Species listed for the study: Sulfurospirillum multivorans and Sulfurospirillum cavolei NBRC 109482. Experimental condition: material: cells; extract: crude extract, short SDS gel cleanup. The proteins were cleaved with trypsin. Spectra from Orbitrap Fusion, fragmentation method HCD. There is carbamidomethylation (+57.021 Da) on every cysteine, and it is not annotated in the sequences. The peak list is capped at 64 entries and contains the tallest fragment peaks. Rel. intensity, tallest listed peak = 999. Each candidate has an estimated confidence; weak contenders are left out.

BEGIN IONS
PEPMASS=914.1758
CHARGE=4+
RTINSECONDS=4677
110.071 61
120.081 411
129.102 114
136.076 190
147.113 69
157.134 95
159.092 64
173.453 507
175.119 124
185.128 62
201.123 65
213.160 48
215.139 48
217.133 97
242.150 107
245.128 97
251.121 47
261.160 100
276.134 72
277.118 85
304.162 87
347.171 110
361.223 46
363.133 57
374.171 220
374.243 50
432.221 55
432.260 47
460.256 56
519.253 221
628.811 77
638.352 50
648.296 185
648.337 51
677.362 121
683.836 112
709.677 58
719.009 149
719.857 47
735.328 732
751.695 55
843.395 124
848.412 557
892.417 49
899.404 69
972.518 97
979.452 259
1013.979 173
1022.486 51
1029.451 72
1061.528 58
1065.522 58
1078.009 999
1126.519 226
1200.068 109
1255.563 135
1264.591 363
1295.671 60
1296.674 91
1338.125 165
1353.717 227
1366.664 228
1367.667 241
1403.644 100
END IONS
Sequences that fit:
1) SGSGMIMHLDKVPAREEGMQPFEFMLSESQER (0.90)
Mods: none
Chemical formula: C155H245N43O51S4
Theoretical neutral mass: 3652.6782 Da
Share of listed intensity explained: 64%
Source protein: Phosphoribosylformylglycinamidine synthase subunit PurL (purL, A0AA86AMW5)
Residues: 285-316
Observed mass: 3652.674 Da
Interpreted peaks:
- imm(H), 110.071
- imm(F), 120.081
- y1, 175.119
- int(LS), 201.123
- int(PF-CO), 217.133
- int(PF), 245.128
- y4-H2O++, 251.121
- int(FE), 277.118
- y2, 304.162
- int(PFE), 374.171
- y3, 432.221
- y4, 519.253
- b12++, 628.811
- y5, 648.296
- b20+++, 719.009
- y6, 735.328
- b23+++, 843.395
- y7, 848.412
- b24+++, 892.417
- y15-H2O++, 899.404
- y8, 979.452
- b19++, 1013.979
- b10, 1029.451
- b20++, 1078.009
- y9, 1126.519
- b22++, 1200.068
- y10, 1255.563
- b23++, 1264.591
- b24++, 1338.125
- b25++, 1403.644